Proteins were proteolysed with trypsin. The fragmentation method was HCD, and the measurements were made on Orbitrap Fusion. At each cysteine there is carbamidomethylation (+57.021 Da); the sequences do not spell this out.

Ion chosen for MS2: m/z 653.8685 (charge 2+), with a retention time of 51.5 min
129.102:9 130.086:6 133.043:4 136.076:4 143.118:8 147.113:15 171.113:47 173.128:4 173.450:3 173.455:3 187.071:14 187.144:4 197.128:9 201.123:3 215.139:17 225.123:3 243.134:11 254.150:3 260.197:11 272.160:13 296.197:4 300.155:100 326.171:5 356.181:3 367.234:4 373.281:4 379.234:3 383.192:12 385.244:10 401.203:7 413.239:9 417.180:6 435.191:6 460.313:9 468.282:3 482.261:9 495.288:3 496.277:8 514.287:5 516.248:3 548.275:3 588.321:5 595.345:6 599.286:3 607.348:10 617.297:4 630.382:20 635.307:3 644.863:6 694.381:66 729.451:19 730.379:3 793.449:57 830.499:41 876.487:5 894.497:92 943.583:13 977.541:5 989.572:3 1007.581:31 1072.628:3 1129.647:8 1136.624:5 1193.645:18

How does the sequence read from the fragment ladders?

Precursor: m/z 653.8685; charge: 2+; neutral mass: 1305.722 Da.

In the y series, reading runs from the C-terminus and begins at water plus a proton (19.018):
y1 147.113: +128.095 = K
y2 260.197: +113.084 = L/I
y3 373.281: +113.084 = L/I
y4 460.313: +87.032 = S
y5 607.348: +147.035 = M(+15.99)
y6 694.381: +87.033 = S
y7 793.449: +99.068 = V
y8 894.497: +101.048 = T
y9 1007.581: +113.084 = L/I
y10 1136.624: +129.043 = E
y11 1193.645: +57.021 = G
Intact peptide (MH+) less the final y ion: 113.08 = L/I

Take a proton (1.007) as the start and read the b series from the N-terminus:
b2 171.113: +170.106 = maybe A + V, or G + L/I; order not shown
b3 300.155: +129.042 = E
b4 413.239: +113.084 = L/I
b5 514.287: +101.048 = T

Match: LGELTVSM(ox)SIIK, calculated mass 1305.721 Da. Note that the steps do not separate L from I.

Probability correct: 99%
Explained peaks:
b3 300.155
y8 894.497
y6 694.381
y7 793.449
b2 171.113
y8-CH4SO 830.499
y9 1007.581
y6-CH4SO 630.382
y7-CH4SO 729.451
y11 1193.645
internal LT 215.139
y1 147.113
internal GE 187.071
y9-CH4SO 943.583
a3 272.160
internal EL 243.134
y2 260.197
y5 607.348
a4 385.244
y1-H2O 129.102
y4 460.313
b4 413.239
internal LT-H2O 197.128
a2 143.118
y11-CH4SO 1129.647
b5-H2O 496.277
internal GELT 401.203
y1-NH3 130.086
b6-H2O 595.345
internal TVSM(ox) 435.191
prec-H2O++ 644.863
y10 1136.624
y11-H2O++ 588.321
y8-H2O 876.487
b5 514.287
internal LT-CO 187.144
internal TV-CO 173.128
y3 373.281
internal TV 201.123
y9-H2O++ 495.288
y9-H2O 989.572
internal EL-H2O 225.123
y10-CH4SO 1072.628